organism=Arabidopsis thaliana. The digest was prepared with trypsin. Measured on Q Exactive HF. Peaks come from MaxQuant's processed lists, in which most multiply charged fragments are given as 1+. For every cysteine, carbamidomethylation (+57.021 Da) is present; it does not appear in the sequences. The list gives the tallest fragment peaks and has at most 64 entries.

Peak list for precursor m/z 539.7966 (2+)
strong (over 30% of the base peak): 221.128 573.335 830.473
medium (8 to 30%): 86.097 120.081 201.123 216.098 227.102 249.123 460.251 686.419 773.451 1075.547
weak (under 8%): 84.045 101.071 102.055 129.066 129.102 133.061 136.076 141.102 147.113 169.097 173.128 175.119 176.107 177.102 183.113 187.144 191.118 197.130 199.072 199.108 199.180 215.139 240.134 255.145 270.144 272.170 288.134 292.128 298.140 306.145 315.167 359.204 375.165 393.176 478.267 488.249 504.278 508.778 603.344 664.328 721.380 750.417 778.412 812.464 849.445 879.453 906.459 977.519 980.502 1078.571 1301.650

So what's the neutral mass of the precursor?
Mass (neutral) 1077.579 Da, computed as (m/z − 1.00728) × 2.

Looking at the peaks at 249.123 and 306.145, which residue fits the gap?
A difference of 57.022 is observed; it matches glycine (G), residue mass 57.021.

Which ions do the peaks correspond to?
{"175.119": "y1 +R", "272.170": "y2 +P", "359.204": "y3 +S", "460.251": "y4 +T", "573.335": "y5 +I", "686.419": "y6 +I", "773.451": "y7 +S", "830.473": "y8 +G", "249.123": "b2 +TF", "306.145": "b3 +G", "393.176": "b4 +S", "255.145": "y2-NH3", "812.464": "y8-H2O", "288.134": "b3-H2O", "375.165": "b4-H2O", "488.249": "b5-H2O", "221.128": "a2", "173.128": "internal SI-CO", "183.113": "internal SI-H2O", "187.144": "internal IT-CO", "197.130": "internal IT-H2O", "201.123": "internal SI", "215.139": "internal IT", "292.128": "internal FGS", "86.097": "Imm-L/I", "120.081": "Imm-F"}

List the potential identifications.
TFGSIITSPR
Chance of being right: 99%
Alternatives: none in contention